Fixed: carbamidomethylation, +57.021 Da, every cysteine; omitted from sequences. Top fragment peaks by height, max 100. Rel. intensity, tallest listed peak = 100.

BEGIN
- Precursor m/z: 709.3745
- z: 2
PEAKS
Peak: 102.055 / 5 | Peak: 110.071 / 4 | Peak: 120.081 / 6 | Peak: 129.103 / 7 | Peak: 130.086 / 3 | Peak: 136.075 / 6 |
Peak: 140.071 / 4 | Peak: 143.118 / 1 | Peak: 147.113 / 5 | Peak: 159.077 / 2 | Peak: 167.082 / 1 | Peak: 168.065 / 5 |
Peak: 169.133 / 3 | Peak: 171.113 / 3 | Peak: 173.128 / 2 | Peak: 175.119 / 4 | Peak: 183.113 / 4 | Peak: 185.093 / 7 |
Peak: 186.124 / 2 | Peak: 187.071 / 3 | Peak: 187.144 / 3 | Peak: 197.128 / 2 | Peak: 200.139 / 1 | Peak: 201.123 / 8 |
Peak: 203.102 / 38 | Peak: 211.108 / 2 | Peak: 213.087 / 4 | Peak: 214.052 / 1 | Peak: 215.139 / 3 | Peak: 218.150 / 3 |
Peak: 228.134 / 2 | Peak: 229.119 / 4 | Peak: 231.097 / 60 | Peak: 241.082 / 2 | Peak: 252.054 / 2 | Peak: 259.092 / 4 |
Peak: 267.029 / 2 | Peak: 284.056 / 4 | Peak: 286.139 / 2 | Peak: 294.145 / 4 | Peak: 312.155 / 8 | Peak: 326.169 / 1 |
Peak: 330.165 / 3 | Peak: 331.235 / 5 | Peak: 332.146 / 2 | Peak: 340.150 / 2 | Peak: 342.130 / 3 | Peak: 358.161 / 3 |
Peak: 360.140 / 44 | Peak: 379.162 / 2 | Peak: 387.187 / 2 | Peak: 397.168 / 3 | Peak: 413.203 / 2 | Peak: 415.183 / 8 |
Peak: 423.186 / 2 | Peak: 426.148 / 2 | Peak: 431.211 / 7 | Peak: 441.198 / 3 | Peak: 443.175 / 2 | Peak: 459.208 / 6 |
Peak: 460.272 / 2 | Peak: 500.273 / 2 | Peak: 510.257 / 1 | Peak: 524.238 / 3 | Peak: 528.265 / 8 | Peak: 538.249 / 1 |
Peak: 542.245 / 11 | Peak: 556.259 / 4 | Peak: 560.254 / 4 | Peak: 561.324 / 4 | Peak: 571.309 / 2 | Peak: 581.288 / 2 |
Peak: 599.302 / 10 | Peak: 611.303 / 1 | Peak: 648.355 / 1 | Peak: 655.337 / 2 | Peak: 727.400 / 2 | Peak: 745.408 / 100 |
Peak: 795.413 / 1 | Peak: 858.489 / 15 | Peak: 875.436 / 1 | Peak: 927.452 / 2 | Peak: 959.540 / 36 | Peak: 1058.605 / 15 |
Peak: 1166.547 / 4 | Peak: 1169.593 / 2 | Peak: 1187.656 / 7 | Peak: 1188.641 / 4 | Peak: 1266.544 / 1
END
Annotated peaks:
147.113 y1
218.150 y2
331.235 y3
460.272 y4
561.324 y5
648.355 y6
745.408 y7
858.489 y8
959.540 y9
1058.605 y10
1187.656 y11
231.097 b2
360.140 b3
459.208 b4
560.254 b5
129.103 y1-H2O
130.086 y1-NH3
200.139 y2-H2O
201.123 y2-NH3
727.400 y7-H2O
213.087 b2-H2O
342.130 b3-H2O
441.198 b4-H2O
542.245 b5-H2O
203.102 a2
332.146 a3
431.211 a4
167.082 PS-H2O internal
185.093 PS internal
187.144 TI-CO internal
197.128 TI-H2O internal
211.108 EV-H2O internal
215.139 TI internal
229.119 EV internal
241.082 EE-H2O internal
259.092 EE internal
286.139 PST internal
312.155 EVT-H2O internal
330.165 EVT internal
340.150 EEV-H2O internal
358.161 EEV internal
415.183 PSTE internal
528.265 PSTEL internal
599.302 PSTELA internal
102.055 imm(E)
Likeliest peptide: TEEVTIPSTELAK
Conf.: very high
Modifications: none
Chemical formula: C61H104N14O24
Theoretical neutral mass: 1416.7348 Da
Taxon: Danio rerio
Precursor neutral mass: 1416.734 Da

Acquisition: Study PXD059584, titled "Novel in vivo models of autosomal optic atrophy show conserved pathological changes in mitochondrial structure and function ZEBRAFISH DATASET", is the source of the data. The sample originates from Danio rerio. Experimental condition: material: larval heads. Protein cleavage by trypsin. The experiment used Q Exactive as its mass spectrometer. These are deconvoluted peaks, so an ion of higher charge, the precursor included, can appear at its 1+ m/z.